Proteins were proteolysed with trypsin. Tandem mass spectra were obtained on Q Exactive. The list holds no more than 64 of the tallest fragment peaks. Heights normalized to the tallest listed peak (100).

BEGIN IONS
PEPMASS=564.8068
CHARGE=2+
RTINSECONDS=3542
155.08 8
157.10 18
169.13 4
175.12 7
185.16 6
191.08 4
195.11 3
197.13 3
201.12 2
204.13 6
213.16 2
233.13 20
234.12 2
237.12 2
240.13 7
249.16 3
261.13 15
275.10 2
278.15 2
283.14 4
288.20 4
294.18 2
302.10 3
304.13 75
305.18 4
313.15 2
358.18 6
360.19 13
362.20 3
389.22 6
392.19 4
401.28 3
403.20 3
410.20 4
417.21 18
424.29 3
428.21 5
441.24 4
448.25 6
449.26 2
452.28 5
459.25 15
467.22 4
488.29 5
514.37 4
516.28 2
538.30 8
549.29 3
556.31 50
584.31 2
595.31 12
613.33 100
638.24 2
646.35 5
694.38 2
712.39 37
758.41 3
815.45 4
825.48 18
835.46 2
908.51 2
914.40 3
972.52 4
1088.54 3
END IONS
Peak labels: 155.08: int. GP; 157.10: b2; 185.16: int. LV-CO; 195.11: int. PP; 204.13: y2; 213.16: int. LV; 233.13: int. M[Oxidation]L-CO; 240.13: b3-CH4SO; 261.13: int. M[Oxidation]L; 304.13: b3; 305.18: y3; 313.15: int. PGTG; 360.19: int. VM[Oxidation]L; 362.20: y4; 389.22: a4; 410.20: int. PPGTG; 417.21: b4; 441.24: y5-H2O; 452.28: b5-CH4SO; 459.25: y5; 488.29: a5; 516.28: b5; 538.30: y6-H2O; 556.31: y6; 595.31: y7-H2O; 613.33: y7; 694.38: y8-H2O; 712.39: y8; 825.48: y9; 908.51: y10-CH4SO; 972.52: y10
Leading candidate: GVM[Oxidation]LVGPPGTGK 99%
Modified residues: oxidation on M3
Elemental formula: C49H85N13O15S
Theoretical neutral mass: 1127.6009 Da
Precursor mass error: -1.6 ppm
Share of listed intensity explained: 81%
Bond coverage: 9 of 11
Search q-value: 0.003